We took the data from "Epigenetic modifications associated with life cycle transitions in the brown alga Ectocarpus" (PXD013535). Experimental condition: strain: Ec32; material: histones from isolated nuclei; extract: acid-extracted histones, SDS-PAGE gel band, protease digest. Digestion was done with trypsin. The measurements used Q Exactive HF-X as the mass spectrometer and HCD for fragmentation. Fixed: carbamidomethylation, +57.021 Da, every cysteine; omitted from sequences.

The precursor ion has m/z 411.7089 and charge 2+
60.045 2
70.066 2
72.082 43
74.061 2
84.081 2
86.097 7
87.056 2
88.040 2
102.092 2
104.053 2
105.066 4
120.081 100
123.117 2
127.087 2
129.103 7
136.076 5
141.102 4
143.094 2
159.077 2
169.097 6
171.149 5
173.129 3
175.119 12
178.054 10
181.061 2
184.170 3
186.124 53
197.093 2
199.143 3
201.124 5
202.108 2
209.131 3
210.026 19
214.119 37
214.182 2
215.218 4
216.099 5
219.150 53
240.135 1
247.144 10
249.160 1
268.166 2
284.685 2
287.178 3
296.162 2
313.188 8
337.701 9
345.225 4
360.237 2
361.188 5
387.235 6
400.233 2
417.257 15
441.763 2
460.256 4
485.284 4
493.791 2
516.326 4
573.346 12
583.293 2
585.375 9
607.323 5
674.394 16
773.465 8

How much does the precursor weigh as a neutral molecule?
Neutral mass = 2 × (m/z − 1.00728) = 821.403 Da.

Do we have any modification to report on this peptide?
None to report.

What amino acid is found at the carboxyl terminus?
R, arginine.

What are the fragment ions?
120.081	immonium F
175.119	y1
86.097	immonium L/I
216.099	b2
607.323	y5
345.225	y3
460.256	y4
60.045	a1
88.040	immonium D

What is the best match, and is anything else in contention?
SQFDLGR, 90%
Probable second peptide in the scan: FVNVVTGVGGKR [z=3] - b2 247.144, y3 360.237, b3 361.188, y4 417.257, y5 516.326, y6 573.346, y7 674.394, y8 773.465